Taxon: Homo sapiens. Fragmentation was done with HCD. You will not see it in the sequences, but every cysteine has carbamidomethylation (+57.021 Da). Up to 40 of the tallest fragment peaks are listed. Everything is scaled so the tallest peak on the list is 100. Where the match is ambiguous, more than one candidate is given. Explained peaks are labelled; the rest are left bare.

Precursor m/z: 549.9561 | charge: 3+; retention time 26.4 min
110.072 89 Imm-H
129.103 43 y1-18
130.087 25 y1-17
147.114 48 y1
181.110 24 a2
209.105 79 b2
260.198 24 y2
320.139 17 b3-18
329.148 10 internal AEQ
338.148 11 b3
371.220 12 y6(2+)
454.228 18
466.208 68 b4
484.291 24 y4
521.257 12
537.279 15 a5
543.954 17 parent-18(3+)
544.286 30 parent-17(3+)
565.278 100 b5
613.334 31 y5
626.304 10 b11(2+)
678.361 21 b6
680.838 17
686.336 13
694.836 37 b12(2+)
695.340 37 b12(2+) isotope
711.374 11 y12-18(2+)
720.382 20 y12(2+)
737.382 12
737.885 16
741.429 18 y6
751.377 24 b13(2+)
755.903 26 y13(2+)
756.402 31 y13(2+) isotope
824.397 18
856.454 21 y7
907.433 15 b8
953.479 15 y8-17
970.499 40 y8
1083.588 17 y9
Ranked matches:
#1 HAEQVLNDKESHIK (99%)
Molecular formula: C70H114N22O24
Theoretical neutral mass: 1646.8376 Da
Error: +5.4 ppm
Intensity explained: 90%
Species: Homo sapiens
Measured neutral mass: 1646.846 Da